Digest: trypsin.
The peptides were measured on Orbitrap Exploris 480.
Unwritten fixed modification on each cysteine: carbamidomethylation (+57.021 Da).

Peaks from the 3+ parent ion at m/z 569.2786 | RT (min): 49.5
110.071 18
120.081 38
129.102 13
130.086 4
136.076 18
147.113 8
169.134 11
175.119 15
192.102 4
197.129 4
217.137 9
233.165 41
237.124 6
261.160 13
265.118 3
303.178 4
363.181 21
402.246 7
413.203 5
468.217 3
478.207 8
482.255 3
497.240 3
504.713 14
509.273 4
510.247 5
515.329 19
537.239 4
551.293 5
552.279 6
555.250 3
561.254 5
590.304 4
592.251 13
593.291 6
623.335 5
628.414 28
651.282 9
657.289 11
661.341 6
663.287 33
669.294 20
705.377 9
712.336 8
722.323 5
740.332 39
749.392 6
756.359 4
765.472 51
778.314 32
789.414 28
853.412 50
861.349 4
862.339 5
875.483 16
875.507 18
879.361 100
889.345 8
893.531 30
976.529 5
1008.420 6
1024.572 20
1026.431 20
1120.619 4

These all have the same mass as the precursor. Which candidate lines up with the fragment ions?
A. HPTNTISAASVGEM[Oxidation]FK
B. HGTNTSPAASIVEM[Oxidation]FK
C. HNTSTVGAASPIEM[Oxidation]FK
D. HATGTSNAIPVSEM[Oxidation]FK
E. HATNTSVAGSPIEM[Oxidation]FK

D - HATGTSNAIPVSEM[Oxidation]FK. b and y ions with a match: 1 for A, 2 for B, 1 for C, 8 for D and 1 for E.

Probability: 99%
Ion assignments: y1 147.113, y5 657.289, y6 756.359, b5 468.217, b6 555.250, b7 669.294, b8 740.332, b9 853.412, y1-H2O 129.102, y1-NH3 130.086, y5-CH4SO 593.291, y7-CH4SO 789.414, b6-H2O 537.239, b7-H2O 651.282, b8-H2O 722.323, a8 712.336, int PVSE 413.203, H immonium 110.071, F immonium 120.081
Apparently also in the isolation window: LMQHLLVQR (2+, m/z 569.33): y1 175.119, y2 303.178, y3 402.246, b4 510.247, y4 515.329, b5 623.335, y5 628.414, y6 765.472, y7 893.531, y8 1024.572